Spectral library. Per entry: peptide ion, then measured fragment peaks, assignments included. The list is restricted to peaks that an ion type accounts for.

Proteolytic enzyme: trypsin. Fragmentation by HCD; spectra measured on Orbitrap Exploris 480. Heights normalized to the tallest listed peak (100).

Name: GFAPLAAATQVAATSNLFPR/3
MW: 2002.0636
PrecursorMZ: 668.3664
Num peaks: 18
120.08 46 imm. F
175.12 21 y1+
177.10 53 a2+
205.10 84 b2+
211.15 28 internal PL
272.17 49 y2+
276.14 50 b3+
282.18 18 internal APL
353.22 20 internal APLA
419.24 37 y3+
424.26 28 internal PLAAA
557.31 21 b6+
646.37 26 y5+
733.41 59 y6+
834.45 82 y7+
905.48 80 y8+
958.50 24 y9-H2O+
976.53 100 y9+
P(correct): 99%

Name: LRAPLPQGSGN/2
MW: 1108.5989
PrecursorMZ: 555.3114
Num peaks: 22
133.06 21 y1+
173.06 11 y2-NH3+
190.08 20 y2+
226.12 10 internal PQ
253.17 5 b2-NH3+
270.20 9 b2+
277.12 5 y3+
283.14 4 internal PQG
316.13 12 y4-H2O+
334.14 8 y4+
341.23 6 b3+
417.26 7 b8++
523.38 36 a5+
542.23 12 y6-NH3+
551.37 100 b5+
559.25 43 y6+
748.49 8 a7+
776.49 36 b7+
833.52 14 b8+
892.55 5 a9+
920.55 15 b9+
977.57 10 b10+
P(correct): 99%